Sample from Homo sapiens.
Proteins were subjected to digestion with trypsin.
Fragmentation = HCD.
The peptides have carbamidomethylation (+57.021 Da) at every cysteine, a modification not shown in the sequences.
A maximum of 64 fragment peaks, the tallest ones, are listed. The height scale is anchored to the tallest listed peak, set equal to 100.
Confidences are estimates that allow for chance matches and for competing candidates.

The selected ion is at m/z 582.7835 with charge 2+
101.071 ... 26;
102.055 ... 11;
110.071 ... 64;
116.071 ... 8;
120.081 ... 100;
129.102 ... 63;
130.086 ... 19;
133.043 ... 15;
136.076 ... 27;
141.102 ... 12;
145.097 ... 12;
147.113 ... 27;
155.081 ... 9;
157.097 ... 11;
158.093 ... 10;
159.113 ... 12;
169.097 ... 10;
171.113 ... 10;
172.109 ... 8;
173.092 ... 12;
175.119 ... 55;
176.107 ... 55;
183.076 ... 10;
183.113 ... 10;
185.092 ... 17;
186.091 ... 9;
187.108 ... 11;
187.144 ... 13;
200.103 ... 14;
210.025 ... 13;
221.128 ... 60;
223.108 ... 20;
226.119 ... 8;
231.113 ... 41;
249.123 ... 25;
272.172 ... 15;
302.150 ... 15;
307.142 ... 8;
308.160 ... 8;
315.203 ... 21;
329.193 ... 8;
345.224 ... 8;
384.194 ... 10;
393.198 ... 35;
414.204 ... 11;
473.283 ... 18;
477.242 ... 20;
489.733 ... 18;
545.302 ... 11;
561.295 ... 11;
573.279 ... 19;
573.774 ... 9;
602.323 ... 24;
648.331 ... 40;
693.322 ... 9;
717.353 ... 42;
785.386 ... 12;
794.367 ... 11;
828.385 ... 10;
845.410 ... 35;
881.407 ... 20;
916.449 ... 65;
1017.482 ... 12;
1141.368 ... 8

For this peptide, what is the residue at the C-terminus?
Arginine (R)

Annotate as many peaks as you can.
y_1 +R: 175.119
y_3 +AV: 345.224
y_4 +Q: 473.283
y_5 +Q(+0.98): 602.323
y_6 +D: 717.353
y_7 +Q: 845.410
y_8 +A: 916.449
b_2 +FT: 249.123
y_1-NH3: 158.093
y_7-NH3: 828.385
y_7-H2O^2+: 414.204
b_2-H2O: 231.113
b_3-H2O: 302.150
a_2: 221.128
Imm-Q: 101.071
Imm-F: 120.081

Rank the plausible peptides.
{"FTAQDQ(+0.98)QAVR": "good"}

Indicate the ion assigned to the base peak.
mz=120.081; ion=Imm-F; description=the immonium ion of phenylalanine

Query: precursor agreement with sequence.
Calculation gives m/z 582.7858, hence an error of -4.0 ppm.